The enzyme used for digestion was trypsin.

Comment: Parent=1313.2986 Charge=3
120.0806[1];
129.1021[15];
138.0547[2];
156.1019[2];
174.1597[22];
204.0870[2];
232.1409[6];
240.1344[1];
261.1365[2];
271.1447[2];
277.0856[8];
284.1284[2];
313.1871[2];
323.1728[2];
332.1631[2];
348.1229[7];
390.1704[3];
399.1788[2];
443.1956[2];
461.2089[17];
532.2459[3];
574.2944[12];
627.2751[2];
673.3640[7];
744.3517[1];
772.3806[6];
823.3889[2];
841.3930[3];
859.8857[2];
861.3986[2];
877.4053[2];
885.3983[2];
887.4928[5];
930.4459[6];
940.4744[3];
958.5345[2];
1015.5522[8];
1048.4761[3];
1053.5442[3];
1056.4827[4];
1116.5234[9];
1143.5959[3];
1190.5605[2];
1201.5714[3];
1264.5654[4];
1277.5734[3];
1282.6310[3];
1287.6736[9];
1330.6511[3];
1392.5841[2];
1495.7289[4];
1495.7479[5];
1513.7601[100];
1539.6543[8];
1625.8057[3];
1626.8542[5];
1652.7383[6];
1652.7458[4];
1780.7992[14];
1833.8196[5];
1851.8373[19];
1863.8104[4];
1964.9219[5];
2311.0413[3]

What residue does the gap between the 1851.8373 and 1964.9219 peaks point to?
Spacing 113.0846 -> leucine or isoleucine (L/I), residue mass 113.0841.

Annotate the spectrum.
- 120.0806: Imm-F
- 232.1409: y2
- 277.0856: internal-M[Oxidation]E
- 313.1871: internal-IQA
- 332.1631: internal-AIM[Oxidation]
- 348.1229: internal-M[Oxidation]EA
- 390.1704: internal-IM[Oxidation]E
- 443.1956: b7^2
- 461.2089: y5
- 574.2944: y6
- 673.3640: y7
- 885.3983: b7
- 887.4928: y9
- 958.5345: y10
- 1015.5522: y11
- 1056.4827: b17^2
- 1287.6736: y14
- 1392.5841: b11
- 1495.7479: y16-18
- 1513.7601: y16
- 1539.6543: b12
- 1626.8542: y17
- 1652.7383: b13
- 1780.7992: b14
- 1833.8196: b15-18
- 1851.8373: b15
- 1964.9219: b16

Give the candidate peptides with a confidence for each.
VFM[Oxidation]EQPHYTENFIQAIM[Oxidation]EAIPEGSQGATLVIGGDGR
Confidence in the match: almost certain